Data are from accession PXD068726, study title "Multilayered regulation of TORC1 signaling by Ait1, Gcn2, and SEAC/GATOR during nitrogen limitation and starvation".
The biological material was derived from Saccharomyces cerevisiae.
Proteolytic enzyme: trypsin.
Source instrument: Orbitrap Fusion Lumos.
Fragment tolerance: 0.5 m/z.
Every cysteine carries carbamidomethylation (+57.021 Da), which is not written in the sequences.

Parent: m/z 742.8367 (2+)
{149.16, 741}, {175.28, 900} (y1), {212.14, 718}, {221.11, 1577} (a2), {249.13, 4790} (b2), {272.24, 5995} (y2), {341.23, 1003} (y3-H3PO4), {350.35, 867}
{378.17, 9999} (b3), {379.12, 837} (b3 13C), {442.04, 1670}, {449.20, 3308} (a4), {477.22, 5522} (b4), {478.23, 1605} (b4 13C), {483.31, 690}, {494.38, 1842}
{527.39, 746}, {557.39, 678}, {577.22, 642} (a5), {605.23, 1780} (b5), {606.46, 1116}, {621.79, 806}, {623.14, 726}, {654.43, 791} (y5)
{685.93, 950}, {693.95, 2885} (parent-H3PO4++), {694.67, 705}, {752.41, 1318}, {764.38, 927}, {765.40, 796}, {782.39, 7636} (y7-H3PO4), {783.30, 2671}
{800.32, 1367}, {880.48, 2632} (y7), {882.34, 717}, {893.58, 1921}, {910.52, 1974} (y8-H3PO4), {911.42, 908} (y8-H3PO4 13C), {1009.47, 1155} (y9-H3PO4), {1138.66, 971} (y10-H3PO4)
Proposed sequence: [Gln->pyro-Glu]-QHEVQPESKS[Phospho]PR
Estimated confidence: highly likely, 95%
Modifications: cyclisation to pyroglutamate on the N-terminus and phosphorylation on S10; Chemical formula: C59H94N19O24P; Precursor error: +8.9 ppm; Source protein: Assembly-complementing factor 4 (ACF4, P47129); Organism: Saccharomyces cerevisiae; Precursor neutral mass: 1483.659 Da; Order taken from the database: Q1-H2, P6-E7, S8-S10